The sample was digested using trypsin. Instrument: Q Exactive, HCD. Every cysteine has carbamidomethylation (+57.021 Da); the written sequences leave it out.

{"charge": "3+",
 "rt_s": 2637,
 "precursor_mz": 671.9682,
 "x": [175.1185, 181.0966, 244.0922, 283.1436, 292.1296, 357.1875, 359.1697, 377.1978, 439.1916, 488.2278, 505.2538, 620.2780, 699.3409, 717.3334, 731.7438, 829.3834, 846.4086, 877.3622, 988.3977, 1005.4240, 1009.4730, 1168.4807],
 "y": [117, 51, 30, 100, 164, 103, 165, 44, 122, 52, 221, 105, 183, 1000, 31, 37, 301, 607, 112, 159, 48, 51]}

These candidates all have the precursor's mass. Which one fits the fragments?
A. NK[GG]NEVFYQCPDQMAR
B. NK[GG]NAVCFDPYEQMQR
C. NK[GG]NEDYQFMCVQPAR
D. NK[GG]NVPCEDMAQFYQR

A fits best.

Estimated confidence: 0.99
Assigned peaks:
ion	m/z
y1	175.1185
int. NE	244.0922
b4-NH3(2+)	292.1296
b2	357.1875
y6(2+)	359.1697
y3	377.1978
y4-NH3	488.2278
y4	505.2538
y5	620.2780
b5	699.3409
y6	717.3334
b6-NH3	829.3834
b6	846.4086
y7	877.3622
y8-NH3	988.3977
y8	1005.4240
b7	1009.4730
y9	1168.4807